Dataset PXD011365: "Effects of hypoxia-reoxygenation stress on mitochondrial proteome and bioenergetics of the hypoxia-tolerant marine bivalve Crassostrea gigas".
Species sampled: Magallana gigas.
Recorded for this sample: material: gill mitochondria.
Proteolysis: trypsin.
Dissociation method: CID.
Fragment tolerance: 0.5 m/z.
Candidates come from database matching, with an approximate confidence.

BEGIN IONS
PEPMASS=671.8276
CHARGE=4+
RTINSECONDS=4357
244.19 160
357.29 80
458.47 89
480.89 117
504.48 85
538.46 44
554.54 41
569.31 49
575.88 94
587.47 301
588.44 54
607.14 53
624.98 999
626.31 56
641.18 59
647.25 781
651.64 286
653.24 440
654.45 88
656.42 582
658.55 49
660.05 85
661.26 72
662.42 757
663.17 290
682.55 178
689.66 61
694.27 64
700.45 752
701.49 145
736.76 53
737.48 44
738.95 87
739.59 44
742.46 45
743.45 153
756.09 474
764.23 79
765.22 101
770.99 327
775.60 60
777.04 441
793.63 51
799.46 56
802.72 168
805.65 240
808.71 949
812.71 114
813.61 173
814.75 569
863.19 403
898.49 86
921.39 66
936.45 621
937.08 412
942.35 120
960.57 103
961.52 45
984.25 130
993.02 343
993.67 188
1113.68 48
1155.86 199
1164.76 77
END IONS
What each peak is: 244.19: y2 | 357.29: y3 | 458.47: y4 | 480.89: y8 2+ or b8-H2O 2+ | 504.48: b13 3+ | 538.46: y9 2+ | 569.31: y5-H2O | 575.88: b15 3+ | 587.47: y5 | 588.44: y5 13C | 624.98: b16 3+ | 647.25: b11 2+ | 662.42: b17 3+ | 682.55: b12 2+ or y6-H2O | 700.45: y6 or b6 | 743.45: b19 3+ | 756.09: b13 2+ | 777.04: b20 3+ | 805.65: b14 2+ | 813.61: y7 | 814.75: b21 3+ | 863.19: b15 2+ | 936.45: b16 2+ | 960.57: y8 | 984.25: b17-H2O 2+ or y17-H2O 2+ | 993.02: y17 2+ or b17 2+ | 1164.76: b20 2+
Best hit: KADAWKDYQDAAM[Oxidation]VDM[Oxidation]ILETLPK (0.98)
Modifications: oxidation on M13 and oxidation on M16
Calculated monoisotopic mass: 2683.2873 Da
Error: -2.3 ppm
Share of listed intensity explained: 59%
Backbone bonds with an ion: 10 of 22
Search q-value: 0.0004
Observed mass: 2683.281 Da